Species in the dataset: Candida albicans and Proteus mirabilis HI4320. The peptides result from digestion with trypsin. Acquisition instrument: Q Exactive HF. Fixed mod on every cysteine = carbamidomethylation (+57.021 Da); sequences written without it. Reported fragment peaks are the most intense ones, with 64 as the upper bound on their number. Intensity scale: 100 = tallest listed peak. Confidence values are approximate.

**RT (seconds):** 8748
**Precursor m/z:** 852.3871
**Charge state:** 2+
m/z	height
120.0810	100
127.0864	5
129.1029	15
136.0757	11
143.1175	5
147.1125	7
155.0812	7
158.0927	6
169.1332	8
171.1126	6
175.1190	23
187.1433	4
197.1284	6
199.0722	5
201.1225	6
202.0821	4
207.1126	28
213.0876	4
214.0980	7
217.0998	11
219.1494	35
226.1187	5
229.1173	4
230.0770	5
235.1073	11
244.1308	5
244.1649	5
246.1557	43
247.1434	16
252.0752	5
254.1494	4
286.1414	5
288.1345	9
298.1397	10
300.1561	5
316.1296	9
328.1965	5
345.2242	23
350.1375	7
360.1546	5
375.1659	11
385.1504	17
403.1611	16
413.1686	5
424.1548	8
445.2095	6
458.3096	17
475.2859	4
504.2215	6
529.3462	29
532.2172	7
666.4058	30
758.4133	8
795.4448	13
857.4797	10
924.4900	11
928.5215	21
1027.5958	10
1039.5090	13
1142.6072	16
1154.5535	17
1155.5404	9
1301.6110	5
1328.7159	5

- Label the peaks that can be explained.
  - 175.1190: y1
- 345.2242: y3
- 458.3096: y4
- 529.3462: y5
- 666.4058: y6
- 795.4448: y7
- 924.4900: y8
- 1039.5090: y9
- 1154.5535: y10
- 1301.6110: y11
- 316.1296: b3
- 403.1611: b4
- 158.0927: y1-NH3
- 328.1965: y3-NH3
- 385.1504: b4-H2O
- 532.2172: b5-H2O
- 288.1345: a3
- 375.1659: a4
- 143.1175: internal LG-CO
- 171.1126: internal LG
- 207.1126: internal FS-CO
- 235.1073: internal FS
- 350.1375: internal SFD
- 120.0810: immonium F

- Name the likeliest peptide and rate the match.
  (-17.03)-QGFSFDDEEHALGLR
Confidence: 99%
Another precursor seems to contribute: FVESVDVAVNLGIDAR, 2+, precursor 852.45. Ions: y2 246.1557, b2 247.1434, y7 758.4133, y8 857.4797, y9 928.5215, y10 1027.5958, y13 1328.7159